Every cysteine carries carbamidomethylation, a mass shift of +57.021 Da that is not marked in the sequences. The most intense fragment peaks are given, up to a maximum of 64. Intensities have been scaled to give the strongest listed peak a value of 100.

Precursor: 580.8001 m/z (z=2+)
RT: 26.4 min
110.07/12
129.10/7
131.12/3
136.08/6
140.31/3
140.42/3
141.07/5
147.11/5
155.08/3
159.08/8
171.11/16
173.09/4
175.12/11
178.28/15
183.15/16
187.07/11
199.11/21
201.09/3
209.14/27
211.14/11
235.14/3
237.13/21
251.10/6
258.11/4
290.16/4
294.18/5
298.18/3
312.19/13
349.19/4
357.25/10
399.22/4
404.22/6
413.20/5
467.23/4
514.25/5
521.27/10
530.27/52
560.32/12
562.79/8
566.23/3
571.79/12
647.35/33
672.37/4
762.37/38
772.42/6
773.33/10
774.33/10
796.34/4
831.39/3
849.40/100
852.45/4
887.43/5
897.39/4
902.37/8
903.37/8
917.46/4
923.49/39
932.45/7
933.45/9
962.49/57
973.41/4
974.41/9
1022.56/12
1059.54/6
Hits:
  TPLSDSGVTQR | 99%
Modified residues: none
Calculated monoisotopic mass: 1159.5833 Da
Precursor error: +2.0 ppm
Intensity explained: 57%
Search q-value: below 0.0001
Protein match: tRNA N6-adenosine threonylcarbamoyltransferase (OSGEP, Q9NPF4)
Protein positions: 313-323
Organism: Homo sapiens
Marked peaks:
- y8, 849.40
- y9, 962.49
- y10++, 530.27
- y7, 762.37
- y6, 647.35
- b2, 199.11
- PL-CO internal, 183.15
- a2, 171.11
- b3, 312.19
- y5, 560.32
- parent-H2O++, 571.79
- PL internal, 211.14
- y1, 175.12
- y10-H2O++, 521.27
- y3, 404.22
- y10, 1059.54
- PLSD internal, 413.20
- b3-H2O, 294.18
- b5, 514.25
- b4, 399.22
- y8-H2O, 831.39
- PLS internal, 298.18

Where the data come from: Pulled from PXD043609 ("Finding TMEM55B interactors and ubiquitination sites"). organism=Homo sapiens. Sample details: strain: U2OS; material: cells; genotype: overexpression of TMEM55B-GFP; extract: GFP immunoprecipitation, gel bands. The digesting enzyme was trypsin. How were the spectra acquired? On Orbitrap Fusion Lumos, using HCD.